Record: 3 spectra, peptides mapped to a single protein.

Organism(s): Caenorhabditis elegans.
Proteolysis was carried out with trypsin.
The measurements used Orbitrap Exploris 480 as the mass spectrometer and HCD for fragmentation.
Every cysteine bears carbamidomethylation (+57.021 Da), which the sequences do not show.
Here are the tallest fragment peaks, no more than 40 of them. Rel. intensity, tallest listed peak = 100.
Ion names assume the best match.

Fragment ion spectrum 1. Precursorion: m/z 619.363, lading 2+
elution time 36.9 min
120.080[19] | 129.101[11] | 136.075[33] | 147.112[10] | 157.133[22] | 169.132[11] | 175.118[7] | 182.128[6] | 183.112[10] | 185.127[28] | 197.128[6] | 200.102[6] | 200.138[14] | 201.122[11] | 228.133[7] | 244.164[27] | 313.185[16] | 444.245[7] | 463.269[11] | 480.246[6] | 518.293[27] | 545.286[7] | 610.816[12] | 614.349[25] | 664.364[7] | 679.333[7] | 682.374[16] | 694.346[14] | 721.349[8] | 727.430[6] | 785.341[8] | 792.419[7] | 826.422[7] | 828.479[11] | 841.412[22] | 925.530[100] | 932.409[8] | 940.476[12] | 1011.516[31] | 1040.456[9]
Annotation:
147.112  y1
244.164  y2
444.245  y4
614.349  y6
727.430  y7
828.479  y8
925.530  y9
463.269  y9(2+)
185.127  b2
313.185  b3
129.101  y1-H2O
518.293  y10-H2O(2+)
664.364  b7-NH3
157.133  a2
200.102  int. AQ
Proposed peptide: LAQPTLGLAEPK
ID confidence: high, 99%

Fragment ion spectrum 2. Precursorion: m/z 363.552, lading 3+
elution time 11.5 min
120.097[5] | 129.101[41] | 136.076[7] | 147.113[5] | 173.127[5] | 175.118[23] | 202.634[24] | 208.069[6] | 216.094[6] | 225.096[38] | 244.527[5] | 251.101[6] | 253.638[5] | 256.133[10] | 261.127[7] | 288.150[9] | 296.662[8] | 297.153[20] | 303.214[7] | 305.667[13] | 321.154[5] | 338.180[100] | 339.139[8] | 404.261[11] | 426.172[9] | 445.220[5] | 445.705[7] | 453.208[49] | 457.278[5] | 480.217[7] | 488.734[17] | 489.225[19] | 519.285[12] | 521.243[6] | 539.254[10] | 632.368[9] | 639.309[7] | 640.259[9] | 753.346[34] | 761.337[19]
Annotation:
175.118  y1
303.214  y2
404.261  y3
202.634  y3(2+)
519.285  y4
632.368  y5
457.278  b4
Proposed peptide: KNTLLDTKR
ID confidence: high, 99%

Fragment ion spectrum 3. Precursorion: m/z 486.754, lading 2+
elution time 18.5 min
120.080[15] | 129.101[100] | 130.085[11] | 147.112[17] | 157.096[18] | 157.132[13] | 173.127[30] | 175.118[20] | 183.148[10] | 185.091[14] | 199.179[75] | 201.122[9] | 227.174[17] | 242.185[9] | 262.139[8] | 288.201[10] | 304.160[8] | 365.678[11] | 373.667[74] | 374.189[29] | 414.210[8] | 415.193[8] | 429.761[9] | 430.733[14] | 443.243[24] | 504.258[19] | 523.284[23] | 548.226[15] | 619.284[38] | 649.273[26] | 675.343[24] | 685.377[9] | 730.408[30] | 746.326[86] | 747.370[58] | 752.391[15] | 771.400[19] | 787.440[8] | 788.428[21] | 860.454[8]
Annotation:
175.118  y1
304.160  y2
548.226  y4
649.273  y5
746.326  y6
373.667  y6(2+)
227.174  b2
415.193  y3-H2O
199.179  a2
Proposed peptide: ILPTDEER
ID confidence: high, 98%

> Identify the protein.
GBD/FH3 domain-containing protein (frl-1, A0A7R9SVK3).

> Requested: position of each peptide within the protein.
LAQPTLGLAEPK (746-757), KNTLLDTKR (782-790), ILPTDEER (831-838).

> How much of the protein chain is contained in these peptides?
A total of 29 of 1200 residues (2%).